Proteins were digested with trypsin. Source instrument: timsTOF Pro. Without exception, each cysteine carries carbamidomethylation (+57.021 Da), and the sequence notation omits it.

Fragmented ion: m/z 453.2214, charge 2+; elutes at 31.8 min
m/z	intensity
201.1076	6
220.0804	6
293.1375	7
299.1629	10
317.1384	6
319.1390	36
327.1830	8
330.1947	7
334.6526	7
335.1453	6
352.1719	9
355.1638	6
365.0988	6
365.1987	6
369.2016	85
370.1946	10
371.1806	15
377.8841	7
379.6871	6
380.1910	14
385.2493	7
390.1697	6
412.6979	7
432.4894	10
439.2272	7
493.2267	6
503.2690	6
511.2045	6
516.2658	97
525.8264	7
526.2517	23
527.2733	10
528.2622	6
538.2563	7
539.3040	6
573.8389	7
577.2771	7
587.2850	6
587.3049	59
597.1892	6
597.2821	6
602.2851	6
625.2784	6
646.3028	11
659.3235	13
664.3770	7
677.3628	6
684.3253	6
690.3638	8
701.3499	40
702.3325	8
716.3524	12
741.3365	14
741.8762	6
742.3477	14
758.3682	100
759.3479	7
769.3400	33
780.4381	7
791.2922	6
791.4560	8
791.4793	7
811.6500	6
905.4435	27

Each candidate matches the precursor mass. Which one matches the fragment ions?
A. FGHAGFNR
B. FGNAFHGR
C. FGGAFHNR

Selected: B, FGNAFHGR. Tally of matched b and y ions: 3 for A, 7 for B and 3 for C.

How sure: high, 99%
Ions assigned: 319.1390 [b3] | 352.1719 [y3-NH3] | 369.2016 [y3] | 379.6871 [y7++] | 516.2658 [y4] | 587.3049 [y5] | 684.3253 [y6-NH3] | 701.3499 [y6] | 741.3365 [y7-NH3] | 758.3682 [y7]